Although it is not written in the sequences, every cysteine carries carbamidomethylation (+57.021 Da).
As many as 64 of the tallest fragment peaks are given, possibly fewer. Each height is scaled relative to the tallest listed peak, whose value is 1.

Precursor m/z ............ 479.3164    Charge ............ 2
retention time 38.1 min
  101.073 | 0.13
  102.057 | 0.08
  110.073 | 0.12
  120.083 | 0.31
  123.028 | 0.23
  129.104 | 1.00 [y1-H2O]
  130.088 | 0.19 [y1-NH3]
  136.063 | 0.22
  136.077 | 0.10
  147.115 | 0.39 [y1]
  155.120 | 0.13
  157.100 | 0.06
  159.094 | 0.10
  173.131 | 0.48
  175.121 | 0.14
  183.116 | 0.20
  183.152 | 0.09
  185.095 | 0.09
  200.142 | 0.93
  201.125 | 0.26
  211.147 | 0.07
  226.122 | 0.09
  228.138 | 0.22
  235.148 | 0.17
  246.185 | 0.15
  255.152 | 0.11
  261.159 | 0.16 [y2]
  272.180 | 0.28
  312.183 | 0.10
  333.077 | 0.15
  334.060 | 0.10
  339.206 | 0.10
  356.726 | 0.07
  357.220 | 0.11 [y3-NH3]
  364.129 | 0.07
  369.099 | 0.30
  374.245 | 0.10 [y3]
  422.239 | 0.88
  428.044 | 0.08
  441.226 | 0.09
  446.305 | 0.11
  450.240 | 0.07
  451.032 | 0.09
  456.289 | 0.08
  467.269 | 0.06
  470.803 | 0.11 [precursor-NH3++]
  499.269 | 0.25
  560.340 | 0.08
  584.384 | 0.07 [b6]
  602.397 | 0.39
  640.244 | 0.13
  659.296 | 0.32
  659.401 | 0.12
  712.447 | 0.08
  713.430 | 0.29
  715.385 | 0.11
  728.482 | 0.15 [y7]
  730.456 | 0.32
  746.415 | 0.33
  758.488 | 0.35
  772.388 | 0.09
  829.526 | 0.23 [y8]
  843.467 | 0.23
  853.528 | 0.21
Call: KTGLALLNK (90%)
PTMs: none; Molecular formula: C43H80N12O12; Error: +17.1 ppm; Backbone bonds with an ion: 5 of 8; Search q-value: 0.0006; Species: Brochothrix thermosphacta; Observed mass: 956.618 Da; Order not shown by the fragments: G3-L6

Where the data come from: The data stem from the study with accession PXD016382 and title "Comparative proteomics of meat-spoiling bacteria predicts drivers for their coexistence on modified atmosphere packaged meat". Conditions of this sample: material: bacterial cells; medium: meat simulation medium; time: exponential growth phase. The protease here was trypsin. Spectra were recorded on Q Exactive HF-X using HCD fragmentation.